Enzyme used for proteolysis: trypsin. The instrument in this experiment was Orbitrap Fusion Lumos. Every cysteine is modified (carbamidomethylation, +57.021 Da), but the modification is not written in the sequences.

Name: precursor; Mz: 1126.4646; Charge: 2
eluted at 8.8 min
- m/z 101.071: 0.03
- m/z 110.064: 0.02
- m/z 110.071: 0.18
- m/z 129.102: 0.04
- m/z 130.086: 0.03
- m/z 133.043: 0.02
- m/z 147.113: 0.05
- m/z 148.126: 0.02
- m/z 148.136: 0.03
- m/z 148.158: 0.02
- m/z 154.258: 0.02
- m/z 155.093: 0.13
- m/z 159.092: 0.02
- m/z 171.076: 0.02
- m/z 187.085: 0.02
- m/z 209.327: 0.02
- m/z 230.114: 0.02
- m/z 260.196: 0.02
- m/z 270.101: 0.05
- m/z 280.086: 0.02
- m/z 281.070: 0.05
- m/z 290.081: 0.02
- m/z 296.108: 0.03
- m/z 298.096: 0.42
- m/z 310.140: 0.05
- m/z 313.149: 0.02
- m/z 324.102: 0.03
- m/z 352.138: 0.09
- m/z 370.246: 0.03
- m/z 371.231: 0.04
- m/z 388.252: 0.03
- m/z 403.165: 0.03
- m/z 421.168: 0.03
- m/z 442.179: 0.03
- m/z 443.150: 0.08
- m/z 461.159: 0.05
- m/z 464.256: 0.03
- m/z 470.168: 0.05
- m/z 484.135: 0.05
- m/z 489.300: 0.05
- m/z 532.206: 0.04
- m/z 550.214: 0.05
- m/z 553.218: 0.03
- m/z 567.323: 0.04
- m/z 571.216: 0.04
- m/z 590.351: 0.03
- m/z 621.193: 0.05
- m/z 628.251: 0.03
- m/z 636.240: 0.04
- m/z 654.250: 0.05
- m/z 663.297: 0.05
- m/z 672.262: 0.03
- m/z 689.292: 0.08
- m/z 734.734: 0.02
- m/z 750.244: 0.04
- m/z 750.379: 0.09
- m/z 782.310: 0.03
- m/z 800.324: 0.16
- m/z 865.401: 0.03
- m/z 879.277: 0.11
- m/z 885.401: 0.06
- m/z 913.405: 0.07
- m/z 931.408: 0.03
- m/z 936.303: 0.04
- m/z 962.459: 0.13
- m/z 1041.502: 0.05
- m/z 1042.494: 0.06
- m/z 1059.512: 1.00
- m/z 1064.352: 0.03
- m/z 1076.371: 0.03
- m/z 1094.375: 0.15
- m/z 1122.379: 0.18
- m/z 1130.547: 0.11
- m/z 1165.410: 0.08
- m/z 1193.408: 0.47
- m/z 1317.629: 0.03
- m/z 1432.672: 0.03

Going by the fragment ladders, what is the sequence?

Precursor record: m/z 1126.4646 | charge 2+ | neutral mass 2250.915 Da.

Here is the y series, read from the C-terminus and starting from water plus a proton (19.018):
y1 147.113: +128.095 = K
y2 260.196: +113.083 = L/I
y3 388.252: +128.056 = Q
y4 489.300: +101.048 = T
y5 590.351: +101.051 = T
y6 750.379: +160.028 = C(+57.02)
y7 865.401: +115.022 = D
y8 962.459: +97.058 = P
y9 1059.512: +97.053 = P
y10 1130.547: +71.035 = A
Mass difference, last y ion to MH+: 1121.37 = a stretch of undetermined residues

The b series goes from the N-terminus, and its starting value is a proton (1.007):
b2 298.096: +297.089 = maybe C(+57.02) + H; order not shown
b3 461.159: +163.063 = Y
b4 621.193: +160.034 = C(+57.02)
b5 750.244: +129.051 = E
b6 879.277: +129.033 = E
b7 936.303: +57.026 = G
b8 1122.379: +186.076 = W
b9 1193.408: +71.029 = A

Sequence with mass gaps: [297.089 Da]YCEEGWAPPDCTTQLK. L = Leu or Ile.

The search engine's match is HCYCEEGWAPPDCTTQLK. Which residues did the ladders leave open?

HC[Carbamidomethyl] accounts for the 297.089 gap (calc. 297.090).
Total: 2250.913 Da calculated, 2250.915 Da from the precursor.

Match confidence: almost certain
Annotation: 147.11 (y1), 260.20 (y2), 388.25 (y3), 489.30 (y4), 590.35 (y5), 750.38 (y6), 865.40 (y7), 962.46 (y8), 1059.51 (y9), 1130.55 (y10), 298.10 (b2), 461.16 (b3), 621.19 (b4), 750.24 (b5), 879.28 (b6), 936.30 (b7), 1122.38 (b8), 1193.41 (b9), 129.10 (y1-18), 130.09 (y1-17), 370.25 (y3-18), 371.23 (y3-17), 1041.50 (y9-18), 1042.49 (y9-17), 280.09 (b2-18), 443.15 (b3-18), 270.10 (a2), 1094.38 (a8), 1165.41 (a9), 230.11 (internal TQ), 290.08 (internal CE), 296.11 (internal CY-28), 310.14 (internal PPD), 324.10 (internal CY), 470.17 (internal PPDC), 571.22 (internal PPDCT), 672.26 (internal PPDCTT), 101.07 (immonium Q), 110.07 (immonium H), 133.04 (immonium C(cam)), 159.09 (immonium W)